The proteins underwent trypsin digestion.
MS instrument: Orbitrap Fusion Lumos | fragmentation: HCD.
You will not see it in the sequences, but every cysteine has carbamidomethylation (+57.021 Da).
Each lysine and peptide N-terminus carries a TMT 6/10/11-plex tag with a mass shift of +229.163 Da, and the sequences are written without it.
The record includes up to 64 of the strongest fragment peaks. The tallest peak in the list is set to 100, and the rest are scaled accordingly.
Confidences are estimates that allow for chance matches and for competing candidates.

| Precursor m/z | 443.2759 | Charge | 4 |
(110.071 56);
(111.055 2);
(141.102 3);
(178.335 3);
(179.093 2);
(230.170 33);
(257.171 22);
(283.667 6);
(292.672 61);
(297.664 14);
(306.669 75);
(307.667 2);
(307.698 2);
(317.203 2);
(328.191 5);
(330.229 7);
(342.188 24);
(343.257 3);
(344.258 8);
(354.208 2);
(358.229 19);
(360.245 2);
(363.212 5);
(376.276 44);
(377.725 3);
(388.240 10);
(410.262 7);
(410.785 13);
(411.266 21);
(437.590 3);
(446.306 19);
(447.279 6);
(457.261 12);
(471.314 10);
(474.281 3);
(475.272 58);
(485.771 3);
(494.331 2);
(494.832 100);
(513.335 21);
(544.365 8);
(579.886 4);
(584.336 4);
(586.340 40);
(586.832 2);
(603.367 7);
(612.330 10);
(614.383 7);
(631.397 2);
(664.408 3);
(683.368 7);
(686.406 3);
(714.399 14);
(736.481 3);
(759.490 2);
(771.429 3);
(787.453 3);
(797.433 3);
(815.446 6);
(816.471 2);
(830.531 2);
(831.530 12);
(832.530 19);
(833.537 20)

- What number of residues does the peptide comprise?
  The peptide has 11 residues.

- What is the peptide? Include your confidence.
  1. SASHAVPASKK - 0.99

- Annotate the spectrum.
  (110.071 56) H immonium;
(111.055 2) unknown;
(141.102 3) unknown;
(178.335 3) unknown;
(179.093 2) unknown;
(230.170 33) intact tag;
(257.171 22) unknown;
(283.667 6) unknown;
(292.672 61) unknown;
(297.664 14) b4-H2O++;
(306.669 75) b4++;
(307.667 2) unknown;
(307.698 2) unknown;
(317.203 2) b1;
(328.191 5) unknown;
(330.229 7) unknown;
(342.188 24) b5++;
(343.257 3) unknown;
(344.258 8) unknown;
(354.208 2) unknown;
(358.229 19) unknown;
(360.245 2) a2;
(363.212 5) unknown;
(376.276 44) y1;
(377.725 3) unknown;
(388.240 10) b2;
(410.262 7) unknown;
(410.785 13) y3++;
(411.266 21) unknown;
(437.590 3) unknown;
(446.306 19) y4++;
(447.279 6) a3;
(457.261 12) b3-H2O;
(471.314 10) unknown;
(474.281 3) unknown;
(475.272 58) b3;
(485.771 3) unknown;
(494.331 2) unknown;
(494.832 100) y5++;
(513.335 21) unknown;
(544.365 8) y6++;
(579.886 4) y7++;
(584.336 4) a4;
(586.340 40) unknown;
(586.832 2) unknown;
(603.367 7) unknown;
(612.330 10) b4;
(614.383 7) unknown;
(631.397 2) unknown;
(664.408 3) unknown;
(683.368 7) b5;
(686.406 3) unknown;
(714.399 14) unknown;
(736.481 3) unknown;
(759.490 2) unknown;
(771.429 3) unknown;
(787.453 3) unknown;
(797.433 3) unknown;
(815.446 6) unknown;
(816.471 2) unknown;
(830.531 2) unknown;
(831.530 12) unknown;
(832.530 19) unknown;
(833.537 20) unknown